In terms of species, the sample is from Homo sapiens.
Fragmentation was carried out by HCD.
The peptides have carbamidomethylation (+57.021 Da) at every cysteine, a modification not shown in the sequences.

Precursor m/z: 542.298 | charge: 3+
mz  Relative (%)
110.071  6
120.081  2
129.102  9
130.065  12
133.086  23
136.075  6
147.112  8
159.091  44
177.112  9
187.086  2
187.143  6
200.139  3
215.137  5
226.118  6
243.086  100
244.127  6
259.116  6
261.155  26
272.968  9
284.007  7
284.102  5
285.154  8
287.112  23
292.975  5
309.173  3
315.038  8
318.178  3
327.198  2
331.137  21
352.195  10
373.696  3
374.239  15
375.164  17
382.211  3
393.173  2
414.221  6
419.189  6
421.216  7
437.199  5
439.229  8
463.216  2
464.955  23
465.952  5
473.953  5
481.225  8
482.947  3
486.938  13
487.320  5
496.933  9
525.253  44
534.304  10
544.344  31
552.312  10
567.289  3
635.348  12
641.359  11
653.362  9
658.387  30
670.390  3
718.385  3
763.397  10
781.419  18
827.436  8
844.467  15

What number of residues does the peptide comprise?
Residue count: 14.

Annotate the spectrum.
- y(1) +K, 147.11
- y(2) +N, 261.16
- y(3) +I, 374.24
- y(4) +L, 487.32
- y(5) +G, 544.34
- y(6) +N, 658.39
- y(7) +W, 844.47
- b(2) +TL, 215.14
- b(3) +H, 352.20
- b(4) +S, 439.23
- b(5) +L, 552.31
- b(6) +T, 653.36
- b(7) +Q, 781.42
- y(1)-H2O, 129.10
- y(2)-NH3, 244.13
- y(6)-NH3, 641.36
- y(7)-NH3, 827.44
- y(7)-NH3++, 414.22
- b(4)-H2O, 421.22
- b(5)-H2O, 534.30
- b(6)-H2O, 635.35
- b(6)-H2O++, 318.18
- b(7)-H2O++, 382.21
- a(2), 187.14
- internal NGL, 285.15
- H immonium, 110.07
- W immonium, 159.09

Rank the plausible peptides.
TLHSLTQWNGLINK, probability 99%

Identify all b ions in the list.
b2, b3, b4, b5, b6 and b7.